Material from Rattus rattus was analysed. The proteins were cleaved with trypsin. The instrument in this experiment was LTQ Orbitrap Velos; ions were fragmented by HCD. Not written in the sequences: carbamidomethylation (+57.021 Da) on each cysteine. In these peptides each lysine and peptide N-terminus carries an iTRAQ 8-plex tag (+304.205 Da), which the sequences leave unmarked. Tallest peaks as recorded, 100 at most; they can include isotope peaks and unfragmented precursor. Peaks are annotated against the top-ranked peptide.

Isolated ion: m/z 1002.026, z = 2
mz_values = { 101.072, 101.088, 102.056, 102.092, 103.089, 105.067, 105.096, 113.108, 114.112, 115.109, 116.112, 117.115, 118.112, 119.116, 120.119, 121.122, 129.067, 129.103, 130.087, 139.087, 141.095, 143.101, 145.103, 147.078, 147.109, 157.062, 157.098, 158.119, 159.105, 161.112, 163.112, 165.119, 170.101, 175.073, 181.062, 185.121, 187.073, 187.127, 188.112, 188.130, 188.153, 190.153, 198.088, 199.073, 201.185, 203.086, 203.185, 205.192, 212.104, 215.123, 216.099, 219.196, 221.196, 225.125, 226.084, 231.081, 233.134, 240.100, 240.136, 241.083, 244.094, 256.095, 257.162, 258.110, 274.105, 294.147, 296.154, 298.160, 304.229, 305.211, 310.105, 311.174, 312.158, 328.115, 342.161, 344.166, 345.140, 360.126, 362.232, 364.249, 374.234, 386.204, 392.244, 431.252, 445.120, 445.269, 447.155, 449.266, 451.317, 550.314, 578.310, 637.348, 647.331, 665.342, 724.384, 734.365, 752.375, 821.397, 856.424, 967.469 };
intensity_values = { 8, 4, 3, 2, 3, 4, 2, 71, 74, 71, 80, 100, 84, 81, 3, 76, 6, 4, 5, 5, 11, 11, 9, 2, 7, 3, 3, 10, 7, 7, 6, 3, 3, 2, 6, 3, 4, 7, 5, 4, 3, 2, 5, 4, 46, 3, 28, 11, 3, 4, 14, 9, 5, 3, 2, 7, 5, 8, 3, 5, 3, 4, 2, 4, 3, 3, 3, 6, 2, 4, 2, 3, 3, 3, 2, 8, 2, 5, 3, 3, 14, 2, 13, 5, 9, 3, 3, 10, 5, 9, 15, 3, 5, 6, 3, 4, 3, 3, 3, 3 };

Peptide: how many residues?
The peptide has 13 residues.

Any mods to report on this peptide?
The answer is no.

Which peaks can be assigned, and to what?
101.07 [imm. Q] | 102.06 [imm. E] | 113.11 [reporter ion] | 114.11 [reporter ion] | 115.11 [reporter ion] | 116.11 [reporter ion] | 117.12 [reporter ion] | 118.11 [reporter ion] | 119.12 [reporter ion] | 120.12 [reporter ion] | 121.12 [reporter ion] | 305.21 [tag ion] | 364.25 [a1] | 392.24 [b1] | 431.25 [b2-H2O] | 449.27 [b2] | 451.32 [y1] | 550.31 [a3] | 578.31 [b3] | 637.35 [a4] | 647.33 [b4-H2O] | 665.34 [b4] | 724.38 [a5] | 734.37 [b5-H2O] | 752.38 [b5] | 821.40 [b6-H2O] | 967.47 [b7]

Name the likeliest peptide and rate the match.
SGESSSQLSQEQK
Assignment confidence: secure

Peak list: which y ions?
y1.

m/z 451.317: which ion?
Peak m/z 451.317 -> y1: the last residue (K), charge 1+.

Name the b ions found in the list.
b1, b2, b3, b4, b5 and b7.

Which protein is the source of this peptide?
Protein phosphatase 1 regulatory subunit 21 (Ppp1r21, F1LYZ8, Rattus norvegicus), residues 93 to 105; number of other genes with the same peptide: 1.